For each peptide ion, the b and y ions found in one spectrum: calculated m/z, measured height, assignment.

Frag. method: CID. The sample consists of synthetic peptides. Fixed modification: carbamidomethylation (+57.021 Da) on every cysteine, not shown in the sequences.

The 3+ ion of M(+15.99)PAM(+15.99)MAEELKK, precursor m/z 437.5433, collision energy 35
138.11 4 y2²⁺
147.11 55 y1
194.65 24 y3²⁺
245.10 35 b2
259.17 65 y4²⁺
275.21 32 y2
316.13 32 b3
323.69 63 y5²⁺
359.21 215 y6²⁺
388.29 132 y3
463.17 178 b4
498.25 470 y8²⁺
517.33 135 y4
533.77 439 y9²⁺
582.29 999 y10²⁺
582.76 999 b10²⁺
594.21 147 b5
646.38 302 y5
665.25 35 b6
717.41 55 y6
794.29 21 b7
848.45 15 y7
923.33 16 b8
995.49 1 y8
1036.41 22 b9
1066.53 1 y9

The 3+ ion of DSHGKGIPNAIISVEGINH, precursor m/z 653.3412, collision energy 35
192.11 1 y3²⁺
199.08 9 b4²⁺
203.07 2 b2
263.12 3 b5²⁺
270.12 50 y2
285.14 8 y5²⁺
334.67 13 y6²⁺
340.13 31 b3
348.18 9 b7²⁺
378.19 13 y7²⁺
383.20 42 y3
396.70 72 b8²⁺
397.15 39 b4
434.73 87 y8²⁺
440.23 320 y4
453.73 34 b9²⁺
491.27 37 y9²⁺
525.24 43 b5
545.79 934 b11²⁺
569.27 500 y5
582.26 72 b6
583.81 47 y11²⁺
602.33 551 b12²⁺
632.34 366 y12²⁺
645.84 10 b13²⁺
668.34 304 y6
695.35 532 b7
695.38 532 b14²⁺
755.37 999 y7
759.90 588 b15²⁺
781.44 26 y15²⁺
788.41 136 b16²⁺
792.40 28 b8
809.95 90 y16²⁺
844.95 68 b17²⁺
868.45 935 y8
878.48 22 y17²⁺
901.97 56 b18²⁺
906.44 40 b9
977.48 81 b10
981.54 117 y9
1052.57 26 y10
1090.56 103 b11
1166.62 6 y11
1203.65 13 b12
1263.67 3 y12
1290.68 2 b13
1376.75 2 y13
1389.75 2 b14

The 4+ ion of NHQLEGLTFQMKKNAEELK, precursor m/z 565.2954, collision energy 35
195.12 2 y3²⁺
247.13 2 b4²⁺
252.11 83 b2
260.20 212 y2
295.16 5 y5²⁺
311.65 15 b5²⁺
320.52 8 y8³⁺
340.16 21 b6²⁺
352.18 18 y6²⁺
364.20 11 y9³⁺
380.17 59 b3
389.24 32 y3
396.70 41 b7²⁺
416.23 49 y7²⁺
447.23 92 b8²⁺
455.91 117 y11³⁺
480.28 145 y8²⁺
489.59 395 y12³⁺
493.25 181 b4
518.28 143 y4
519.27 30 b13³⁺
520.76 33 b9²⁺
527.29 125 y13³⁺
545.80 189 y9²⁺
584.79 45 b10²⁺
589.31 75 y15³⁺
589.32 75 y5
609.83 182 y10²⁺
622.29 110 b5
627.00 75 y16³⁺
650.31 58 b11²⁺
666.99 492 b17³⁺
669.69 157 y17³⁺
679.32 275 b6
683.36 834 y11²⁺
703.36 84 y6
704.69 68 b18³⁺
714.36 35 b12²⁺
715.38 30 y18³⁺
733.89 999 y12²⁺
778.41 50 b13²⁺
790.43 111 y13²⁺
792.40 172 b7
818.94 487 y14²⁺
831.46 53 y7
835.43 4 b14²⁺
883.46 70 y15²⁺
893.45 56 b8
935.47 6 b16²⁺
940.00 9 y16²⁺
959.55 19 y8
1040.52 3 b9
1056.53 2 b18²⁺
1072.56 10 y18²⁺
1090.59 9 y9
1168.57 5 b10
1299.61 5 b11

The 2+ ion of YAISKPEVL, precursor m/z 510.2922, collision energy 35
231.17 29 y2
235.11 614 b2
282.16 1 b5²⁺
293.18 1 y5²⁺
330.69 2 b6²⁺
336.70 1 y6²⁺
348.19 190 b3
360.21 1 y3
393.24 187 y7²⁺
395.21 7 b7²⁺
428.76 4 y8²⁺
435.22 128 b4
444.74 188 b8²⁺
457.27 121 y4
563.32 67 b5
585.36 136 y5
660.37 2 b6
672.39 758 y6
785.48 999 y7
789.41 71 b7
856.51 66 y8
888.48 275 b8

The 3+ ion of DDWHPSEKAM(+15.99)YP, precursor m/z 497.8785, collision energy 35
231.06 76 b2
279.13 33 y2
313.15 8 y5²⁺
326.13 12 b5²⁺
369.65 23 b6²⁺
417.14 25 b3
434.17 31 b7²⁺
469.72 999 y8²⁺
497.21 1 y4
498.21 1 b8²⁺
538.25 66 y9²⁺
554.20 59 b4
607.25 90 b10²⁺
625.30 209 y5
631.29 387 y10²⁺
651.25 28 b5
688.78 390 b11²⁺
688.80 390 y11²⁺
738.28 8 b6
754.34 7 y6
841.38 6 y7
867.33 24 b7
938.43 34 y8
995.42 1 b8
1213.49 1 b10

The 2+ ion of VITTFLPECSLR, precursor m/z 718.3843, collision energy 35
213.16 9 b2
288.20 5 y2
314.21 14 b3
375.24 13 y3
381.18 2 y6²⁺
415.26 9 b4
437.73 3 y7²⁺
511.26 11 y8²⁺
535.27 19 y4
562.32 196 b5
612.31 180 y10²⁺
664.31 13 y5
668.85 13 y11²⁺
675.41 367 b6
761.36 999 y6
772.46 4 b7
874.45 519 y7
901.50 10 b8
1021.51 142 y8
1061.53 10 b9
1122.56 69 y9
1148.57 5 b10
1223.61 108 y10
1261.65 10 b11

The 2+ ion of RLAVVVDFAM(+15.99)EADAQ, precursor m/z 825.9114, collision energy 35
270.19 7 b2
333.14 61 y3
341.23 52 b3
404.18 43 y4
440.30 221 b4
533.22 71 y5
539.37 302 b5
559.80 4 b10²⁺
624.33 122 b11²⁺
638.43 682 b6
659.84 183 b12²⁺
680.26 169 y6
717.36 999 b13²⁺
751.29 233 y7
752.88 911 b14²⁺
753.46 677 b7
898.36 136 y8
900.53 320 b8
971.57 300 b9
1013.39 283 y9
1112.46 162 y10
1118.60 229 b10
1211.52 130 y11
1247.65 203 b11
1310.59 31 y12
1318.68 419 b12
1381.63 20 y13
1433.71 270 b13
1504.75 312 b14

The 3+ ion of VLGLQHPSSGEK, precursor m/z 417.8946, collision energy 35
147.11 1 y1
213.16 93 b2
254.12 1 y5²⁺
270.18 4 b3
276.16 1 y2
302.65 8 y6²⁺
324.70 2 b6²⁺
333.18 1 y3
371.18 2 y7²⁺
373.22 1 b7²⁺
383.27 5 b4
435.21 13 y8²⁺
491.75 10 y9²⁺
507.24 1 y5
511.32 5 b5
520.26 999 y10²⁺
553.29 1 b11²⁺
576.80 105 y11²⁺
604.29 6 y6
648.38 2 b6
741.35 3 y7
832.47 1 b8
869.41 1 y8

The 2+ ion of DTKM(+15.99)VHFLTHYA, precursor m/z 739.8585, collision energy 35
217.08 8 b2
253.12 38 y2
345.18 30 b3
376.19 89 y6²⁺
390.18 129 y3
438.21 15 b7²⁺
491.22 121 y4
492.21 52 b4
494.26 13 y8²⁺
494.75 13 b8²⁺
545.27 21 b9²⁺
567.77 57 y9²⁺
591.28 127 b5
604.31 254 y5
613.80 325 b10²⁺
631.82 131 y10²⁺
682.34 999 y11²⁺
695.33 650 b11²⁺
728.34 128 b6
751.38 145 y6
875.41 118 b7
888.44 282 y7
987.50 117 y8
988.49 225 b8
1089.54 131 b9
1134.54 113 y9
1226.60 49 b10
1262.64 11 y10

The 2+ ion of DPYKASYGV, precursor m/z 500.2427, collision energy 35
175.11 419 y2
213.09 247 b2
288.14 3 b5²⁺
331.66 4 b6²⁺
338.17 447 y3
376.15 451 b3
394.20 533 y7²⁺
413.19 39 b7²⁺
425.20 142 y4
441.70 359 b8²⁺
442.73 843 y8²⁺
504.25 21 b4
575.28 154 b5
624.34 783 y6
662.31 398 b6
787.40 999 y7
825.38 813 b7
882.40 836 b8
884.45 18 y8

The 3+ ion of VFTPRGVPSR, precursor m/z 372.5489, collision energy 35
131.58 1 y2²⁺
175.12 3 y1
180.11 22 y3²⁺
229.64 3 y4²⁺
247.14 145 b2
258.15 11 y5²⁺
262.15 4 y2
301.18 2 b5²⁺
336.20 9 y6²⁺
348.19 25 b3
359.20 41 y3
379.22 6 b7²⁺
384.73 69 y7²⁺
435.25 999 y8²⁺
445.24 1 b4
458.27 3 y4
471.26 2 b9²⁺
508.79 267 y9²⁺
515.29 4 y5
601.35 1 b5
658.37 1 b6
671.39 1 y6
757.44 4 b7
854.49 1 b8

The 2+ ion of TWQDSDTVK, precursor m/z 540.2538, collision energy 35
147.11 1 y1
246.18 8 y2
275.15 1 y5²⁺
288.13 529 b2
347.23 26 y3
396.69 25 y7²⁺
416.19 40 b3
462.26 19 y4
489.73 3 y8²⁺
531.22 174 b4
549.29 53 y5
618.25 7 b5
664.31 310 y6
733.28 13 b6
792.37 999 y7
834.33 5 b7
933.39 17 b8
978.45 7 y8